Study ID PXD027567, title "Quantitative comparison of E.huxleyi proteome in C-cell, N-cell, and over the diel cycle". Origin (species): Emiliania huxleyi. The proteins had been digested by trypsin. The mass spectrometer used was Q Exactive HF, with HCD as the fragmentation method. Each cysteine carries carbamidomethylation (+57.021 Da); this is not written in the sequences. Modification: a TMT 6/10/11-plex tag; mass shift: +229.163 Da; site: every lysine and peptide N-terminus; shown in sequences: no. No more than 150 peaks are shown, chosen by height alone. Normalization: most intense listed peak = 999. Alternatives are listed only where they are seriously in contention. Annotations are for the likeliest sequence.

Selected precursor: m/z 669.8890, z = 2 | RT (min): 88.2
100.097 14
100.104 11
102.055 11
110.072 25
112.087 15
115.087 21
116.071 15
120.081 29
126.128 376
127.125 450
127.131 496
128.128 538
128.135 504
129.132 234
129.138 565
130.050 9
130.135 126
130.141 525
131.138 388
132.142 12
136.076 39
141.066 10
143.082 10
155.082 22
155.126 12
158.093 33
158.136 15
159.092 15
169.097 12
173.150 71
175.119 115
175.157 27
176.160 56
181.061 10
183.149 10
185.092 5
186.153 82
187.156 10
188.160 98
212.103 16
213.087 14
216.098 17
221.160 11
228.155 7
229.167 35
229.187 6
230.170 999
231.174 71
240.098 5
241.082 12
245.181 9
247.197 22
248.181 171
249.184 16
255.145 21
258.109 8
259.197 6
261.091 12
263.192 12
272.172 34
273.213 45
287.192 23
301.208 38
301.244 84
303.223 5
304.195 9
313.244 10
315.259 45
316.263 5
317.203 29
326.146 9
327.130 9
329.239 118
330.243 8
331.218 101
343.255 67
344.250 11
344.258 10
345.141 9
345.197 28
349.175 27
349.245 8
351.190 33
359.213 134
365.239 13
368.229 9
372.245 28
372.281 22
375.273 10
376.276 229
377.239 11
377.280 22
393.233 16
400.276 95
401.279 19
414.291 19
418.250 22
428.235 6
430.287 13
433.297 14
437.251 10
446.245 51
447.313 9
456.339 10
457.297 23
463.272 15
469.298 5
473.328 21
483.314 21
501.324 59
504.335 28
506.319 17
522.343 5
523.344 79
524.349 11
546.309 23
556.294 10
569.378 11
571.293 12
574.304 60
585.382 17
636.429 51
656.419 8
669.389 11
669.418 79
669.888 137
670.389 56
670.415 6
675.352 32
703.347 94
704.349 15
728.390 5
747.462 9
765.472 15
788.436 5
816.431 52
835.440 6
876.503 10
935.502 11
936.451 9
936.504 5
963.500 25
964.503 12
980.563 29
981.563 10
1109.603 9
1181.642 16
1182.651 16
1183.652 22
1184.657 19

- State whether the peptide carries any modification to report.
  No, none.

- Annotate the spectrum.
  376.276,y1 +K
523.344,y2 +F
636.429,y3 +L
765.472,y4 +E
980.563,y6 +SQ
359.213,b1 +E
446.245,b2 +S
574.304,b3 +Q
703.347,b4 +E
816.431,b5 +L
963.500,b6 +F
506.319,y2-NH3
747.462,y4-H2O
876.503,y5-NH3
428.235,b2-H2O
556.294,b3-H2O
331.218,a1
418.250,a2
546.309,a3
675.352,a4
788.436,a5
935.502,a6
669.888,prec^2+
327.130,SQE-H2O internal
345.141,SQE internal
102.055,imm. E
120.081,imm. F
230.170,intact tag
126.128,reporter
127.125,reporter
127.131,reporter
128.128,reporter
128.135,reporter
129.132,reporter
129.138,reporter
130.135,reporter
130.141,reporter
131.138,reporter
132.142,reporter 13C
231.174,intact tag 13C
377.280,y1 13C
524.349,y2 13C
670.389,prec^2+ 13C
704.349,b4 13C
936.504,a6 13C
964.503,b6 13C
981.563,y6 13C

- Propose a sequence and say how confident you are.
  - ESQELFK - almost certain

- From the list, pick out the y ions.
  y1, y2, y3, y4 and y6.

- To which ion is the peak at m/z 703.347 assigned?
  The ion b4 accounts for m/z 703.347: the first 4 residues (ESQE), charge 1+.

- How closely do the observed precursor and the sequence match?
  The mass error is +2.8 ppm, as the calculated m/z is 669.8871.

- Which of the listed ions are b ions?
  b1, b2, b3, b4, b5 and b6.